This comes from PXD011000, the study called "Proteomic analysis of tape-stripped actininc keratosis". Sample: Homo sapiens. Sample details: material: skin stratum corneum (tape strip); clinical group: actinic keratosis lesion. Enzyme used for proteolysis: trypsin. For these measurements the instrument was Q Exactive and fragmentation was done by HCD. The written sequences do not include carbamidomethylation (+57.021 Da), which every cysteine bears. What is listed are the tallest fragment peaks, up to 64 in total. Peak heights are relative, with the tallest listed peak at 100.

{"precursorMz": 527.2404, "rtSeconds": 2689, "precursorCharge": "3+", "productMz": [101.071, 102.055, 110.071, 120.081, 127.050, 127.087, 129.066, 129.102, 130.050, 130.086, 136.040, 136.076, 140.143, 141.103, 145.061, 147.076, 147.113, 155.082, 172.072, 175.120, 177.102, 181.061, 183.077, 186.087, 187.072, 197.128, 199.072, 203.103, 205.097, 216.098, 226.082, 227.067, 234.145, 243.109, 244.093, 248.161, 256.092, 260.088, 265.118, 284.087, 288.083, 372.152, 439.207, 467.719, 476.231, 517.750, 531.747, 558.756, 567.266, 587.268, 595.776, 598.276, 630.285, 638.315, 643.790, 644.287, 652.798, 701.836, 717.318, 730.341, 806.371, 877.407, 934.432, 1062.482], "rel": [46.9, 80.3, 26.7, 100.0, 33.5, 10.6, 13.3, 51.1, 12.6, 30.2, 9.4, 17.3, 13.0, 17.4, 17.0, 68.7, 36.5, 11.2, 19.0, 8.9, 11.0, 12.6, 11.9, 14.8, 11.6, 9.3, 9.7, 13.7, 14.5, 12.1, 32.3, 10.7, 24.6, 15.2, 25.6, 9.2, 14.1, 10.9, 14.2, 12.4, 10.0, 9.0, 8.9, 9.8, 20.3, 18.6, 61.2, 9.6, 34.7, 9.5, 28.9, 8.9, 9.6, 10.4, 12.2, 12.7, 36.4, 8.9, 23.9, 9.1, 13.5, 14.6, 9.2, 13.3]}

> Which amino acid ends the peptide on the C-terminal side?
Glycine, i.e. G.

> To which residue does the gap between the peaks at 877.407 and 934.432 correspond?
The gap comes to 57.025. The residue that fits is glycine (G), residue mass 57.021.

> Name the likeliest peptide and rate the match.
  FGQGAHHAAGQAGNEAG	99%

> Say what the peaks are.
101.071 imm Q, 102.055 imm E, 110.071 imm H, 120.081 imm F, 129.066 y2-H2O, 147.076 y2, 172.072 int. GN, 177.102 a2, 186.087 int. GQ, 205.097 b2, 216.098 int. NE-CO, 226.082 int. NE-H2O, 243.109 int. GQG, 244.093 int. NE, 372.152 y4-H2O, 439.207 b9^2, 467.719 b10^2, 531.747 b11^2, 558.756 b12-NH3^2, 567.266 b12^2, 587.268 b13-NH3^2, 595.776 b13^2, 598.276 b6, 643.790 b14-H2O^2, 644.287 b14-NH3^2, 652.798 b14^2, 717.318 b15^2, 806.371 b8, 877.407 b9, 934.432 b10, 1062.482 b11

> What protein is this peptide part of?
Suprabasin (SBSN, Q6UWP8), residues 242 to 258.

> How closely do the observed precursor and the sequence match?
With a calculated m/z of 527.2381, the error comes to +4.4 ppm.

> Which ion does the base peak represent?
Peak m/z 120.081 -> imm F: the immonium ion of phenylalanine.

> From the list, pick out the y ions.
y2.